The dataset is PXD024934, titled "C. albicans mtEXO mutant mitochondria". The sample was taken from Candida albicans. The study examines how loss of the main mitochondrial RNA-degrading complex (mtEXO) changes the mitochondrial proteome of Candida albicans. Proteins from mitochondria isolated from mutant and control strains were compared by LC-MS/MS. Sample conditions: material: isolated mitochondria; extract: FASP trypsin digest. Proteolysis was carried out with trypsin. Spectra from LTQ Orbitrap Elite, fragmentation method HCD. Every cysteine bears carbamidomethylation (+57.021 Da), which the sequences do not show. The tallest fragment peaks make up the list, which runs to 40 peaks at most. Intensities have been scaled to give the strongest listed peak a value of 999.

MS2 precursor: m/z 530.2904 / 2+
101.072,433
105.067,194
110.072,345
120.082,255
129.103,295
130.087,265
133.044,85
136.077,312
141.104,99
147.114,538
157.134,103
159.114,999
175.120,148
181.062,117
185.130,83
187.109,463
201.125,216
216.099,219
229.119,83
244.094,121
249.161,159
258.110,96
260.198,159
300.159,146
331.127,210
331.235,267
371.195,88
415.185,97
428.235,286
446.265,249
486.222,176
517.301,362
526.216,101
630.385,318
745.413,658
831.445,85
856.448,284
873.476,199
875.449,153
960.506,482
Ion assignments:
- 147.114: y1
- 260.198: y2
- 331.235: y3
- 446.265: y4
- 517.301: y5
- 630.385: y6
- 745.413: y7
- 873.476: y8
- 960.506: y9
- 187.109: b2
- 129.103: y1-H2O
- 130.087: y1-NH3
- 856.448: y8-NH3
- 428.235: y8-H2O++
- 159.114: a2
- 157.134: internal-LA-CO
- 185.130: internal-LA
- 201.125: internal-DL-CO
- 216.099: internal-SQ
- 229.119: internal-DL
- 244.094: internal-QD
- 258.110: internal-ADA
- 300.159: internal-DLA
- 331.127: internal-SQD
- 371.195: internal-LADA
- 415.185: internal-DLAD
- 101.072: immonium Q
Best hit: VSQDLADAIK [99%]
Mods: none
Chemical formula: C45H78N12O17
Calculated monoisotopic mass: 1058.5608 Da
Precursor mass error: +5.1 ppm
Backbone bonds with an ion: 9 of 9
From protein: Peroxisomal catalase (CAT1, O13289)
Protein positions: 466-475
Taxon: Candida albicans
Residues whose order the peaks leave open: none